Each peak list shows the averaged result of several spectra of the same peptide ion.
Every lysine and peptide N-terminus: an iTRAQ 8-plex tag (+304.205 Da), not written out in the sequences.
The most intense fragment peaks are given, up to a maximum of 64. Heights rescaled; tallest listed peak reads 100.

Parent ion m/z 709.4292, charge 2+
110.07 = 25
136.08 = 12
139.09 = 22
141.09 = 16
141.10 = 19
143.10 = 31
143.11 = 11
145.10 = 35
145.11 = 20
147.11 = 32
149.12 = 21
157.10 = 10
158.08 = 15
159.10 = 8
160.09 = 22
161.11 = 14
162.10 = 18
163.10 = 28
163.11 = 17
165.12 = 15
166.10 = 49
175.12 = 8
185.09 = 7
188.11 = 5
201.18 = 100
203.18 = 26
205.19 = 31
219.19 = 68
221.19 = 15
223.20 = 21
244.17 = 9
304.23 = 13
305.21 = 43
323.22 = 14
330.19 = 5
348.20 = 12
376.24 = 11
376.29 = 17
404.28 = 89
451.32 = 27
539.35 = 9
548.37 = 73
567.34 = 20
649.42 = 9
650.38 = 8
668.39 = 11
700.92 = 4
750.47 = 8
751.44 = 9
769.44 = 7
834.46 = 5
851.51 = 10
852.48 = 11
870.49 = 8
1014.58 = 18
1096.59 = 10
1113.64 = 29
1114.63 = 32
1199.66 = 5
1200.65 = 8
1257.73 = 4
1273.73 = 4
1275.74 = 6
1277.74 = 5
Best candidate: VYTTTPK, 99%
Modifications: only the fixed ones | Formula: C51[13C]14H108N14[15N]2O18 | Calculated monoisotopic mass: 1416.8438 Da | Taxon: Escherichia coli
Peaks accounted for:
404.28  b1
548.37  y2
305.21  tag ion
451.32  y1
567.34  b2
1014.58  y6
376.29  a1
136.08  imm(Y)
852.48  b5-18
668.39  b3
851.51  y5
539.35  a2
649.42  y3
750.47  y4
870.49  b5
650.38  b3-18
769.44  b4
700.92  parent-17^2

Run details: This one is from Escherichia coli. These are HCD spectra.